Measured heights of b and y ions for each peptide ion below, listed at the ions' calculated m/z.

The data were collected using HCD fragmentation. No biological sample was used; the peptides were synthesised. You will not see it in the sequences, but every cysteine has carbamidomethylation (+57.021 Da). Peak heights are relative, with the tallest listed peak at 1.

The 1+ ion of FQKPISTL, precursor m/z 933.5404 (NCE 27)
276.1343 / 0.57 = b2; 320.1816 / 0.08 = y3; 404.2292 / 0.12 = b3; 501.2820 / 0.03 = b4; 530.3184 / 1.00 = y5
614.3661 / 0.23 = b5; 658.4134 / 0.47 = y6; 701.3981 / 0.13 = b6; 802.4457 / 0.21 = b7

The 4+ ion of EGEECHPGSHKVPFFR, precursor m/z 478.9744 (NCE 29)
175.1190 / 0.10 = y1; 187.0713 / 0.06 = b2; 283.6579 / 0.26 = y4++; 322.1874 / 0.05 = y2; 333.1921 / 0.02 = y5++
391.2172 / 0.07 = y10+++; 397.2396 / 0.02 = y6++; 436.9035 / 0.05 = y11+++; 469.2558 / 0.14 = y3; 490.2471 / 0.21 = y12+++
509.2851 / 0.04 = y8++; 533.2613 / 0.13 = y13+++; 566.3085 / 1.00 = y4; 576.2755 / 0.04 = y14+++; 586.3222 / 0.46 = y10++
595.2826 / 0.05 = y15+++; 654.8516 / 0.05 = y11++; 665.3770 / 0.17 = y5; 793.4719 / 0.04 = y6

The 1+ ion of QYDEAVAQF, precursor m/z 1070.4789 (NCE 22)
292.1292 / 0.03 = b2; 294.1448 / 0.08 = y2; 365.1819 / 0.07 = y3; 407.1561 / 0.08 = b3; 464.2504 / 0.08 = y4
535.2875 / 0.08 = y5; 536.1987 / 0.11 = b4; 607.2358 / 0.54 = b5; 664.3301 / 0.05 = y6; 706.3043 / 1.00 = b6
777.3414 / 0.78 = b7; 779.3570 / 0.05 = y7; 905.4000 / 0.68 = b8

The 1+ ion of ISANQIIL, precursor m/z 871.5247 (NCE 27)
386.2034 / 0.10 = b4; 486.3286 / 0.05 = y4; 514.2620 / 0.81 = b5; 627.3461 / 1.00 = b6; 740.4301 / 0.38 = b7

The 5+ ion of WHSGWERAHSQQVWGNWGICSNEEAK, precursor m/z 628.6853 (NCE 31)
147.1128 / 0.15 = y1; 218.1499 / 0.10 = y2; 324.1455 / 0.29 = b2; 347.1925 / 0.06 = y3; 411.1775 / 0.03 = b3
419.1740 / 0.22 = y7++; 475.7160 / 0.02 = y8++; 476.2351 / 0.08 = y4; 497.5606 / 0.09 = b12+++; 530.5834 / 0.06 = b13+++
574.2626 / 0.02 = b9++; 590.2780 / 0.15 = y5; 592.6099 / 0.03 = b14+++; 611.6170 / 0.10 = b15+++; 617.7787 / 0.02 = b10++
649.6313 / 0.14 = b16+++; 654.2879 / 0.13 = y11++; 677.3101 / 0.39 = y6; 681.8080 / 0.08 = b11++; 745.8372 / 0.27 = b12++
786.3661 / 0.06 = y20+++; 795.3715 / 0.51 = b13++; 837.3407 / 1.00 = y7; 888.4111 / 0.07 = b14++; 916.9218 / 0.15 = b15++
950.4247 / 0.17 = y8; 973.9433 / 0.20 = b16++; 1007.4462 / 0.13 = y9; 1095.4937 / 0.05 = b18++

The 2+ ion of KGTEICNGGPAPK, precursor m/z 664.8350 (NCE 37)
147.1128 / 0.19 = y1; 186.1237 / 0.09 = b2; 244.1656 / 1.00 = y2; 287.1714 / 0.01 = b3; 315.2027 / 0.06 = y3
412.2554 / 0.17 = y4; 416.2140 / 0.06 = b4; 430.7002 / 0.06 = b8++; 459.2109 / 0.02 = b9++; 469.2769 / 0.08 = y5
526.2984 / 0.12 = y6; 529.2980 / 0.06 = b5; 640.3413 / 0.10 = y7; 689.3287 / 0.05 = b6; 800.3719 / 0.33 = y8
803.3716 / 0.02 = b7; 860.3931 / 0.05 = b8; 913.4560 / 0.22 = y9; 917.4146 / 0.29 = b9; 1014.4673 / 0.02 = b10
1042.4987 / 0.12 = y10; 1085.5044 / 0.26 = b11; 1143.5463 / 0.09 = y11; 1182.5571 / 0.02 = b12; 1200.5677 / 0.26 = y12

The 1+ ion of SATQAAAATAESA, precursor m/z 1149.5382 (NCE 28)
159.0764 / 0.03 = b2; 260.1241 / 0.03 = b3; 306.1296 / 0.03 = y3; 377.1667 / 0.02 = y4; 388.1827 / 0.11 = b4
459.2198 / 0.31 = b5; 478.2144 / 0.05 = y5; 530.2569 / 0.57 = b6; 549.2515 / 0.10 = y6; 601.2940 / 1.00 = b7
620.2886 / 0.12 = y7; 672.3311 / 0.88 = b8; 691.3257 / 0.09 = y8; 762.3629 / 0.05 = y9; 773.3788 / 0.49 = b9
844.4159 / 0.18 = b10; 973.4585 / 0.24 = b11; 1060.4906 / 0.10 = b12

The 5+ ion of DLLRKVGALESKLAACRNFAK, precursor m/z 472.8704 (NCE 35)
147.1128 / 0.56 = y1; 183.1128 / 0.11 = y3++; 218.1499 / 0.13 = y2; 229.1183 / 0.28 = b2; 240.1343 / 0.02 = y4++
313.7029 / 0.01 = b5++; 342.2024 / 0.03 = b3; 350.8553 / 0.05 = y9+++; 363.2371 / 0.21 = b6++; 365.2183 / 0.03 = y3
391.7478 / 0.04 = b7++; 393.5536 / 0.05 = y10+++; 398.2001 / 0.07 = y6++; 422.5643 / 0.30 = y11+++; 427.2664 / 0.04 = b8++
433.7187 / 0.29 = y7++; 465.5785 / 0.02 = y12+++; 469.2373 / 1.00 = y8++; 475.2926 / 0.11 = b13+++; 479.2613 / 0.02 = y4
483.8084 / 0.06 = b9++; 498.3035 / 0.06 = b4; 498.9716 / 0.03 = b14+++; 503.2732 / 0.17 = y13+++; 525.7793 / 1.00 = y9++
526.9522 / 0.06 = y14+++; 545.9594 / 0.27 = y15+++; 548.3297 / 0.16 = b10++; 578.9822 / 0.02 = y16+++; 589.8268 / 0.13 = y10++
591.8457 / 0.09 = b11++; 626.3984 / 0.30 = b5; 628.0279 / 0.02 = b17+++; 633.3428 / 0.30 = y11++; 635.3624 / 0.03 = y5
655.8932 / 0.17 = b12++; 666.0422 / 0.07 = b18+++; 697.8641 / 0.23 = y12++; 712.4352 / 0.02 = b13++; 715.0650 / 0.04 = b19+++
725.4669 / 0.02 = b6; 754.4061 / 0.12 = y13++; 795.3930 / 0.05 = y6; 818.4354 / 0.04 = y15++; 853.5254 / 0.03 = b8
866.4301 / 0.08 = y7; 937.4672 / 0.08 = y8; 966.6095 / 0.02 = b9; 1050.5513 / 0.04 = y9; 1095.6521 / 0.02 = b10
1182.6841 / 0.02 = b11

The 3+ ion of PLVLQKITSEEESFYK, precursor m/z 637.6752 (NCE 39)
147.1128 / 0.30 = y1; 211.1441 / 1.00 = b2; 310.1761 / 0.42 = y2; 310.2125 / 0.48 = b3; 423.2966 / 0.12 = b4
457.2445 / 0.17 = y3; 544.2766 / 0.25 = y4; 551.3552 / 0.09 = b5; 555.3319 / 0.02 = b10++; 560.2457 / 0.02 = y9++
619.8531 / 0.01 = b11++; 673.3192 / 0.12 = y5; 679.4501 / 0.04 = b6; 680.8352 / 0.03 = y11++; 684.3745 / 0.02 = b12++
792.5342 / 0.01 = b7; 801.4065 / 0.01 = y13++; 801.4247 / 0.01 = b14++; 802.3618 / 0.12 = y6; 931.4044 / 0.08 = y7
1018.4364 / 0.14 = y8; 1119.4840 / 0.32 = y9; 1232.5681 / 0.14 = y10; 1360.6631 / 0.08 = y11; 1488.7217 / 0.01 = y12

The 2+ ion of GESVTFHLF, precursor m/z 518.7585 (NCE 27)
166.0863 / 0.11 = y1; 187.0713 / 0.75 = b2; 274.1034 / 0.28 = b3; 279.1703 / 0.06 = y2; 332.6763 / 0.02 = y5++
373.1718 / 0.03 = b4; 382.2105 / 0.02 = y6++; 416.2292 / 0.33 = y3; 425.7265 / 0.03 = y7++; 436.2191 / 0.01 = b8++
474.2195 / 0.03 = b5; 490.2478 / 0.01 = y8++; 563.2977 / 0.22 = y4; 664.3453 / 1.00 = y5; 758.3468 / 0.02 = b7
763.4138 / 0.26 = y6; 850.4457 / 0.85 = y7; 871.4308 / 0.03 = b8

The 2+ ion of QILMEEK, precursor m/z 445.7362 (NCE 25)
147.1128 / 0.16 = y1; 242.1499 / 0.10 = b2; 268.6229 / 0.01 = y4++; 276.1554 / 0.38 = y2; 325.1649 / 0.41 = y5++
355.2340 / 0.02 = b3; 405.1980 / 0.35 = y3; 486.2745 / 0.01 = b4; 536.2385 / 0.79 = y4; 649.3225 / 1.00 = y5
744.3597 / 0.03 = b6; 762.4066 / 0.06 = y6

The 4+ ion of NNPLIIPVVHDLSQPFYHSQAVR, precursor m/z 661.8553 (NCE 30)
175.1190 / 0.07 = y1; 229.0931 / 0.36 = b2; 326.1459 / 0.07 = b3; 349.1906 / 0.06 = y6++; 430.7223 / 0.02 = y7++
473.2831 / 0.02 = y4; 552.7829 / 0.20 = y9++; 560.3151 / 0.16 = y5; 562.2778 / 0.14 = y14+++; 595.3007 / 0.07 = y15+++
628.3235 / 0.03 = y16+++; 660.6744 / 0.99 = y17+++; 697.3740 / 0.16 = y6; 698.3691 / 0.48 = y18+++; 716.8702 / 0.07 = y12++
736.0638 / 0.12 = y19+++; 773.7585 / 0.11 = y20+++; 774.3837 / 0.16 = y13++; 806.1094 / 0.14 = y21+++; 842.9131 / 0.25 = y14++
860.4373 / 0.09 = y7; 892.4474 / 0.16 = y15++; 990.5079 / 1.00 = y17++; 1047.0499 / 0.13 = y18++; 1103.5920 / 0.09 = y19++
1104.5585 / 0.28 = y9; 1432.7332 / 0.02 = y12

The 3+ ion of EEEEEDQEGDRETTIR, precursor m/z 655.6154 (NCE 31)
175.1190 / 0.16 = y1; 259.0925 / 0.26 = b2; 388.2247 / 0.09 = y6++; 474.2489 / 0.51 = y8++; 538.7702 / 0.32 = y9++
602.7994 / 0.60 = y10++; 660.3129 / 0.95 = y11++; 724.8342 / 1.00 = y12++; 789.3555 / 0.66 = y13++; 853.8768 / 0.76 = y14++
918.3981 / 0.14 = y15++